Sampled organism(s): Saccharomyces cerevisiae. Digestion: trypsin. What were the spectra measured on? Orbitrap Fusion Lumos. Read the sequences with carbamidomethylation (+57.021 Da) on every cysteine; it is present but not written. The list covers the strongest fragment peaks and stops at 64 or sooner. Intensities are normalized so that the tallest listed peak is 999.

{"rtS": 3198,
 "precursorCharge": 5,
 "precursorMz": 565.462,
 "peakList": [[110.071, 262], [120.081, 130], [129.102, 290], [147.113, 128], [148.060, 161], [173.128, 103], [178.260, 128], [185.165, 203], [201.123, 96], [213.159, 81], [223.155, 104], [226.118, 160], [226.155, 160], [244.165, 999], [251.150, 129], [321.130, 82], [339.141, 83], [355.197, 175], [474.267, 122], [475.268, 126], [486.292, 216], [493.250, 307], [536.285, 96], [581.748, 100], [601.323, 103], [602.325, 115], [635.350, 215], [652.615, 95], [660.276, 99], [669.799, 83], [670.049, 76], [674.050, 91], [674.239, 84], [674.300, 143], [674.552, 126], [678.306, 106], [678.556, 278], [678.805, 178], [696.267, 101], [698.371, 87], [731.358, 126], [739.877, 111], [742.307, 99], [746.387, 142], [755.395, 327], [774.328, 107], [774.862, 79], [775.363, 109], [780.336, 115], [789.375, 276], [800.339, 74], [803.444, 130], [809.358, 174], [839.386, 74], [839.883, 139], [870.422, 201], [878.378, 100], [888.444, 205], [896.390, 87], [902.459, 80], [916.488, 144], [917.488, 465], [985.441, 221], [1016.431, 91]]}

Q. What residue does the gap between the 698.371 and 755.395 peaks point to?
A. The difference is 57.024, which corresponds to glycine (G), residue mass 57.021.

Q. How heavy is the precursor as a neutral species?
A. 2822.274 Da, calculated as (m/z − 1.00728) × 5.

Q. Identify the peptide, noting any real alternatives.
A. LSNHENNLSHESSFNKDDGPDLEPK (98%)

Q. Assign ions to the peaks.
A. 244.165 = y2, 755.395 = y7, 129.102 = y1-18, 110.071 = immonium H, 985.441 = y9, 486.292 = y4, 870.422 = y8, 355.197 = y3-18, 809.358 = b7, 226.155 = y2-18, 839.883 = y15^2 13C, 120.081 = immonium F, 147.113 = y1, 775.363 = y14^2 13C, 601.323 = y5, 173.128 = a2, 201.123 = b2, 698.371 = y6, 339.141 = internal-SNH, 321.130 = internal-SNH-18, 774.862 = y14^2, 839.386 = y15^2

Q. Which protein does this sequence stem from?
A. Shugoshin (SGO1, Q08490), residues 161 to 185.